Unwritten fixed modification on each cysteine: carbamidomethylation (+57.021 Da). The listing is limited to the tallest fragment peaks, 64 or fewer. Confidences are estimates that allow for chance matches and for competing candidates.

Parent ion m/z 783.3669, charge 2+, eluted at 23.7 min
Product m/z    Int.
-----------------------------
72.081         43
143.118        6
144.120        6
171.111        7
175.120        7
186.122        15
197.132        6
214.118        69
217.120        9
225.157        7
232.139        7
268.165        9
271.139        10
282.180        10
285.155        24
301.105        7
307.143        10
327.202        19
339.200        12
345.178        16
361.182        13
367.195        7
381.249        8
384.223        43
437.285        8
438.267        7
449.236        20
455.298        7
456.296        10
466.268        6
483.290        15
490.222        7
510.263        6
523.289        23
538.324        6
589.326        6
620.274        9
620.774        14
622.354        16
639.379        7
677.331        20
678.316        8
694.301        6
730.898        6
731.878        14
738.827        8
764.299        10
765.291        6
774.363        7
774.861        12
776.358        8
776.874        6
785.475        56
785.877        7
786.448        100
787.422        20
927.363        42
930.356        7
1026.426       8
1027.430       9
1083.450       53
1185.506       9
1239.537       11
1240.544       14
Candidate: VNLGVGVYCNEEGR, probability 0.98
Modifications: only the fixed ones; Calculated monoisotopic mass: 1564.7304 Da; Precursor mass error: -7.1 ppm; Matched intensity: 52%; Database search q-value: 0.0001; Residues whose order the peaks leave open: V1-N2, C9-N10
Labelled peaks: [(72.081, "V immonium"), (143.118, "internal LG-CO"), (171.111, "internal LG"), (175.120, "y1"), (186.122, "a2"), (214.118, "b2"), (232.139, "y2"), (285.155, "internal NLG"), (327.202, "b3"), (361.182, "y3"), (367.195, "b4-NH3"), (384.223, "b4"), (455.298, "a5"), (466.268, "b5-NH3"), (483.290, "b5"), (490.222, "y4"), (523.289, "b6-NH3"), (620.274, "y11^2"), (622.354, "b7-NH3"), (639.379, "b7"), (764.299, "y6"), (774.363, "p-H2O^2"), (774.861, "p-NH3^2"), (927.363, "y7"), (1026.426, "y8"), (1027.430, "y8 iso1"), (1083.450, "y9"), (1239.537, "y11"), (1240.544, "y11 iso1")]

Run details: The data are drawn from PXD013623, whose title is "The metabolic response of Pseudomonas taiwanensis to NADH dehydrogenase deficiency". The sample was sourced from Pseudomonas taiwanensis. Sample details: strain: VLB120; material: cells. enzyme=trypsin. Instrument used: 6550 iFunnel Q-TOF LC/MS.